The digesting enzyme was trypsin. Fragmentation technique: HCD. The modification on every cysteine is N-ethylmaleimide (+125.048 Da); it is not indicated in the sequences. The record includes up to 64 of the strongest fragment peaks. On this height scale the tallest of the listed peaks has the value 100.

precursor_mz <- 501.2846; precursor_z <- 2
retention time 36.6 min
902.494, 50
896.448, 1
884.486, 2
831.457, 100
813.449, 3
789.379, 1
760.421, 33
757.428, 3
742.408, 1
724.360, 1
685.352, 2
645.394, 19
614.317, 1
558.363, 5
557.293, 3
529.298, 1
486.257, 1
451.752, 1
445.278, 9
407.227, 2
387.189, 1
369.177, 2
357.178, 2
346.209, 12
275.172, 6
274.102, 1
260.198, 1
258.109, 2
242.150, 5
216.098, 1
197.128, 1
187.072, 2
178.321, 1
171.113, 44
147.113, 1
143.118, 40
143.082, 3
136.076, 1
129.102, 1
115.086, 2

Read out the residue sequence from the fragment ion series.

Precursor m/z 501.2846, charge 2+, neutral mass 1000.555 Da.

y series read C-terminus first; origin at water plus a proton (19.018):
y1 147.113: +128.095 = K
y? 275.172: +128.059 = maybe Q, or A + G; order not shown
y? 346.209: +71.037 = A
y? 445.278: +99.069 = V
y? 558.363: +113.085 = L/I
y? 645.394: +87.031 = S
y? 760.421: +115.027 = D
y? 831.457: +71.036 = A
y? 902.494: +71.037 = A
Remainder from the last y ion to MH+: 99.07 = V

b ions read from the N-terminal end; the starting point is a proton (1.007):
b2 171.113: +170.106 = maybe A + V, or G + L/I; order not shown
b3 242.150: +71.037 = A
b4 357.178: +115.028 = D
b6 557.293: +200.115 = maybe L/I + S, or T + V; order not shown

The steps fix VAADSLVA<128.059>K, where a mass stands for residues that they leave open. Each L may be isoleucine.

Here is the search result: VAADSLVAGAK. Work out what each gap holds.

- GA: calculated 128.059, observed 128.059
Its calculated mass is 1000.555 Da, and the precursor gives 1000.555.

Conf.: 0.99
Interpreted peaks: y9 = 831.457, y10 = 902.494, b2 = 171.113, a2 = 143.118, y8 = 760.421, y7 = 645.394, y4 = 346.209, y5 = 445.278, y3 = 275.172, y6 = 558.363, b3 = 242.150, y9-H2O = 813.449, internal AA = 143.082, b6 = 557.293, internal AA-CO = 115.086, b4 = 357.178, internal AAD = 258.109, internal AD = 187.072, y9-H2O++ = 407.227, y10-H2O = 884.486, internal ADSL = 387.189, y1-H2O = 129.102, y10++ = 451.752, a6 = 529.298, y1 = 147.113, y8-H2O = 742.408, internal ADS = 274.102